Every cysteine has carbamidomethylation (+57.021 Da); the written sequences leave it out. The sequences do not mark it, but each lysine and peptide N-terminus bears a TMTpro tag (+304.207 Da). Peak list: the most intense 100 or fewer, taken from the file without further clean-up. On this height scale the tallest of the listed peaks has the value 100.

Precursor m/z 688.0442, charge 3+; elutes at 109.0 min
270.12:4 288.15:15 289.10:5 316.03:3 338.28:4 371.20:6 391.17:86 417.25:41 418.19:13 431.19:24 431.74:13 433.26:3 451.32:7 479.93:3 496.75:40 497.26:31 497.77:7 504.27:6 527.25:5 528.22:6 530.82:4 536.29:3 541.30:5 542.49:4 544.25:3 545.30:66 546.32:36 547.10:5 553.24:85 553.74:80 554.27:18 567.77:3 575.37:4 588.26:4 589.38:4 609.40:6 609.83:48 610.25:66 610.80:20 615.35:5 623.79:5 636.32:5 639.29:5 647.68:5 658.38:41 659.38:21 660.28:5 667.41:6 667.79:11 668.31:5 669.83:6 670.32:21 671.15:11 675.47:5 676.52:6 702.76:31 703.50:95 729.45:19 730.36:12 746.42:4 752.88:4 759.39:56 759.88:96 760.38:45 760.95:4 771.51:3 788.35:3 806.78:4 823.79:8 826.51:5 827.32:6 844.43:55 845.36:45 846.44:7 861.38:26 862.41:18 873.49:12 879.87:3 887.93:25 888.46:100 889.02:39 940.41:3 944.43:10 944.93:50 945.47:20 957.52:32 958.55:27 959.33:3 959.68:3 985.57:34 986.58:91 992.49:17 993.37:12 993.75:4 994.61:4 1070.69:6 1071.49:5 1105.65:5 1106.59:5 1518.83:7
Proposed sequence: GAIEADMLLDAIQELR
Conf.: very strong
Modifications: only the fixed ones | Error: +0.3 ppm | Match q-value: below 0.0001 | Taxon: Streptomyces formicae | Stretches of unproven order: G1-A2, I3-E4
Fragment assignments: 288.15 y2, 417.25 y3, 545.30 y4, 658.38 y5, 729.45 y6, 844.43 y7, 957.52 y8, 1070.69 y9, 433.26 b2, 675.47 b4, 746.42 b5, 861.38 b6, 431.19 b6++, 992.49 b7, 1105.65 b8, 553.24 b8++, 610.25 b9++, 667.79 b10++, 702.76 b11++, 759.88 b12++, 888.46 b14++, 944.93 b15++, 826.51 y7-H2O, 544.25 b8-H2O++, 418.19 y3 isotope, 659.38 y5 isotope, 862.41 b6 isotope, 993.37 b7 isotope, 1071.49 y9 isotope

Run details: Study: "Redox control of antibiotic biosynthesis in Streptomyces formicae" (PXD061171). Sampled organism(s): Streptomyces formicae. The sample: material: whole-cell biomass; medium: SFM agar; time: 5 days growth. Proteolysis: trypsin. These are CID spectra acquired on Orbitrap Eclipse. Fragment m/z values are accurate only to about 0.5.